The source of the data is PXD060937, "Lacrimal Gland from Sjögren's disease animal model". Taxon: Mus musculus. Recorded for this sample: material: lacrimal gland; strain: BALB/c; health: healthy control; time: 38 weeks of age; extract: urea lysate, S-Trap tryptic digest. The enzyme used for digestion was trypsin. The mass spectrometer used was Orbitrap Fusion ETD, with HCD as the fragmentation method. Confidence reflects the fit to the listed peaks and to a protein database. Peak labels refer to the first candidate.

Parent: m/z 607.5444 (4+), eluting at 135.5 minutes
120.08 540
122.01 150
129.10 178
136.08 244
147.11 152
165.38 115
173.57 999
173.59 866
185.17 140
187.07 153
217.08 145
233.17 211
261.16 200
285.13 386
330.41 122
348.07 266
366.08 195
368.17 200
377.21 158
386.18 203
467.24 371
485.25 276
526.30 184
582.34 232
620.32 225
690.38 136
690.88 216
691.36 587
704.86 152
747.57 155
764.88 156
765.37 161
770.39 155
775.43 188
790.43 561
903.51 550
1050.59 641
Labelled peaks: 1050.59 y9, 691.36 y6, 790.43 y7, 903.51 y8, 120.08 imm F, 285.13 b2, 467.24 b4-H2O, 485.25 b4, 348.07 int. EC(mmts)S-H2O, 582.34 y10²⁺, 620.32 y5, 690.88 y12²⁺ iso1, 233.17 int. IF-CO, 386.18 b3, 261.16 int. IF, 368.17 b3-H2O, 366.08 int. EC(mmts)S, 129.10 y1-H2O, 765.37 y13²⁺ iso1, 377.21 y3, 764.88 y13²⁺, 770.39 b7, 187.07 int. GE, 147.11 y1, 217.08 int. SE, 690.38 y12²⁺
Peptide: FHTVIDGEC(mmts)SEIFLVADKTEK 0.99
PTMs: methylthio (MMTS) blocking on C9; Calculated monoisotopic mass: 2426.1498 Da; Error: -0.5 ppm; Share of listed intensity explained: 69%; Backbone bonds with an ion: 14 of 20; Protein's organism: Mus musculus; Neutral mass: 2426.148 Da